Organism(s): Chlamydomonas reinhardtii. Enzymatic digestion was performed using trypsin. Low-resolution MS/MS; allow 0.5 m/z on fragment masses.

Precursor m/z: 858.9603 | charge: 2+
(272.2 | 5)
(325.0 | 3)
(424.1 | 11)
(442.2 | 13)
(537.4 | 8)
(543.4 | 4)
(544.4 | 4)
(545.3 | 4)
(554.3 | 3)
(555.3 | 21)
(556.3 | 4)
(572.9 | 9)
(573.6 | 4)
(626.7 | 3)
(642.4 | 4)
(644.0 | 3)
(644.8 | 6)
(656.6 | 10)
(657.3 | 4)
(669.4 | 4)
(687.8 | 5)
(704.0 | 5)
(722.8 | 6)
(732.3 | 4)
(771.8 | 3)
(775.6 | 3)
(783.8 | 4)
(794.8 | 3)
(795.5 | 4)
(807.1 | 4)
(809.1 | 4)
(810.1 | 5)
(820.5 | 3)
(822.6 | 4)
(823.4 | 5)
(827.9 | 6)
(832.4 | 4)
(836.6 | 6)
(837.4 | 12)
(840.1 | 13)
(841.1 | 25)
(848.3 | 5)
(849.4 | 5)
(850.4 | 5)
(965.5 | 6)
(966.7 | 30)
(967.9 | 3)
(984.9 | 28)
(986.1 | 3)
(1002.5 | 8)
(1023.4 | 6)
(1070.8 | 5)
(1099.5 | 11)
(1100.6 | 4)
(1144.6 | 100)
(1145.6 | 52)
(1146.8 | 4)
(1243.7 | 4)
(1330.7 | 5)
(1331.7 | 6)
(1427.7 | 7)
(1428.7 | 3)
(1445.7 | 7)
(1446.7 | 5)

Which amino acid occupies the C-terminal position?
It is arginine (R).

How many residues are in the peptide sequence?
The peptide has 17 residues.

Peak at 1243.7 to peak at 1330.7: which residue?
The distance between the peaks is 87.0, which fits the residue mass of serine (S), 87.0.

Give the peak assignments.
272.2 y2 +PR
848.3 y8
1144.6 y11 +PQA
572.9 y11^2+
1243.7 y12 +V
1330.7 y13 +S
1445.7 b15
1427.7 b15-18
545.3 a6
642.4 a7
555.3 b6-18 or y5-18
1145.6 y11 iso1
1446.7 b15 iso1

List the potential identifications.
#1 SSVLSVPQASSTTTVPR, probability 0.99

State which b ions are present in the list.
b15.

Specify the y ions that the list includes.
y2, y8, y11, y12 and y13.

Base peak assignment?
The peak at m/z 1144.6 belongs to y11, i.e. the last 11 residues (PQASSTTTVPR), charge 1+.